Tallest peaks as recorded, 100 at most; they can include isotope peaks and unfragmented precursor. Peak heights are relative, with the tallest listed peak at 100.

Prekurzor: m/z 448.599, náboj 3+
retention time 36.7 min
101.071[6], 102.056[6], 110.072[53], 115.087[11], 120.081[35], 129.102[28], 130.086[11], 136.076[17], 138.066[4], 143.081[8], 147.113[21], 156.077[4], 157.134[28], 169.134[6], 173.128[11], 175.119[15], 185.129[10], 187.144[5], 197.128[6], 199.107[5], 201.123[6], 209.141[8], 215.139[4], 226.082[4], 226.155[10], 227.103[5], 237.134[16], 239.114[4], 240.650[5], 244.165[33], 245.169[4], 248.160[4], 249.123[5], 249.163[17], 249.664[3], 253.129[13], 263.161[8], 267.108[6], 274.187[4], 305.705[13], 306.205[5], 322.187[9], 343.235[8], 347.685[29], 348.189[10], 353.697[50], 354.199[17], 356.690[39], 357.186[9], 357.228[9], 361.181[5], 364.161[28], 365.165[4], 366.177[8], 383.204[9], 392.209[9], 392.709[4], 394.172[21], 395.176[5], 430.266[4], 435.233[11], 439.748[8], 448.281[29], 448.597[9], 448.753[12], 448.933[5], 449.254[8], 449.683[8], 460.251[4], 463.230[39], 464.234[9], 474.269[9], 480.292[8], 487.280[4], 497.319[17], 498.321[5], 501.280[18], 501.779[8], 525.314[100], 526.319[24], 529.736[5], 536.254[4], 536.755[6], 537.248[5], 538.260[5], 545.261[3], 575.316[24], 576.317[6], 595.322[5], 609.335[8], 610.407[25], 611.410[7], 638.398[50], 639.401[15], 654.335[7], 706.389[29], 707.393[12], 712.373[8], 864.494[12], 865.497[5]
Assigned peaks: 147.113 is y1 +K, 244.165 is y2 +P, 343.235 is y3 +V, 480.292 is y4 +H, 240.650 is y4²⁺, 609.335 is y5 +E, 706.389 is y6 +P, 353.697 is y6²⁺, 201.123 is b2 +SL, 357.228 is b3 +R, 525.314 is b5 +PA, 263.161 is b5²⁺, 638.398 is b6 +L, 864.494 is b8 +PE, 501.280 is b9²⁺ +H, 129.102 is y1-H2O, 130.086 is y1-NH3, 226.155 is y2-H2O, 173.128 is a2, 497.319 is a5, 610.407 is a6, 448.597 is precursor³⁺, 364.161 is int(PEH), 366.177 is int(EHV), 463.230 is int(PEHV), 102.056 is immonium E, 110.072 is immonium H, 245.169 is y2 13C, 354.199 is y6²⁺ 13C, 365.165 is int(PEH) 13C, 448.933 is precursor³⁺ 13C, 464.234 is int(PEHV) 13C, 498.321 is a5 13C, 501.779 is b9²⁺ 13C, 526.319 is b5 13C, 611.410 is a6 13C, 639.401 is b6 13C, 707.393 is y6 13C, 865.497 is b8 13C
Peptide: SLRPALPEHVPK
Estimated confidence: 99%
Runners-up: n/a
Molecular formula: C61H102N18O16
Monoisotopic mass: 1342.7721 Da
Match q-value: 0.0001
Organism: Giardia intestinalis
Measured neutral mass: 1342.775 Da
Residues whose order the peaks leave open: S1-L2, P4-A5

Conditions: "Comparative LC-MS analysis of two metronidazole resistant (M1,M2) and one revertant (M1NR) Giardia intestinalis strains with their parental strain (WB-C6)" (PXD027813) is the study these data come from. In terms of species, the sample is from Giardia lamblia ATCC 50803. Sample details: material: trophozoite cells; medium: TYI-S-33; strain: WB-C6; genotype: parental, metronidazole sensitive. Digestion protease: trypsin. The spectra come from Q Exactive Plus, and fragmentation was by HCD.